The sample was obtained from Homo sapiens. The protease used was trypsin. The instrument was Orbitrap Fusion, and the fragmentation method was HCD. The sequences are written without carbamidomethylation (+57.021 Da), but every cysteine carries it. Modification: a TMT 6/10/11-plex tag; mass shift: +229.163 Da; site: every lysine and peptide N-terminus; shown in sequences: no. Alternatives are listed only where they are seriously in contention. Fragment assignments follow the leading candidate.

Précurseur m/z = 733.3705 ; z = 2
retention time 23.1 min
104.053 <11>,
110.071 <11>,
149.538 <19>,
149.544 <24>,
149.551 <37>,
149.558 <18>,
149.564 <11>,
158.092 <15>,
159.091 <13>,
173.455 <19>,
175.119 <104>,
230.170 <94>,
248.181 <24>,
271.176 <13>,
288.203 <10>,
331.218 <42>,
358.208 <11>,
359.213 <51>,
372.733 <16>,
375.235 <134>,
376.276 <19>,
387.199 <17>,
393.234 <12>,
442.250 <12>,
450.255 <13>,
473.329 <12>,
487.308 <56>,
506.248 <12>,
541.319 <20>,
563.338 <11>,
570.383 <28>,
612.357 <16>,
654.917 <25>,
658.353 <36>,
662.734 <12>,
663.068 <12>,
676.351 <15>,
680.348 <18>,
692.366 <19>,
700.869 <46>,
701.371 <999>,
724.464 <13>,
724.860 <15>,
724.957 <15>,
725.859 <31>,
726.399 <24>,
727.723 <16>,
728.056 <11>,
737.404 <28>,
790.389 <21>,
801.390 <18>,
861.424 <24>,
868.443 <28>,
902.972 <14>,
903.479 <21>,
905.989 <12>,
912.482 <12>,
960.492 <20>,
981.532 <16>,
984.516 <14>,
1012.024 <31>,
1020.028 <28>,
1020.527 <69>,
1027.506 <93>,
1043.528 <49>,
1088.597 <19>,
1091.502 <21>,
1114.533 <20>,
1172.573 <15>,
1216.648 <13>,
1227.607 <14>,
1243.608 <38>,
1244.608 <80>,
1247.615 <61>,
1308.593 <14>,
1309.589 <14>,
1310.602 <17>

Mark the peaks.
175.119,y1
288.203,y2
375.235,y3
861.424,y7
960.492,y8
359.213,b1
506.248,b2
676.351,b4
1091.502,b7
158.092,y1-NH3
271.176,y2-NH3
358.208,y3-NH3
1043.528,y9-CH4SO
442.250,b2-CH4SO
541.319,b3-CH4SO
612.357,b4-CH4SO
726.399,b5-CH4SO
912.482,b6-CH4SO
1027.506,b7-CH4SO
1114.533,b8-CH4SO
331.218,a1
701.371,parent-CH4SO(2+)
724.860,parent-NH3(2+)
104.053,imm M
159.091,imm W
230.170,intact tag

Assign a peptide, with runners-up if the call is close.
- EM(+15.99)VANWDSLR	0.99
Apparently also in the isolation window: YGISSMIQSQEKPDR [z=3] - y3 387.199, b2 450.255, b3 563.338, b5 737.404, b6 868.443, b7 981.532, y7 1088.597, y8 1216.648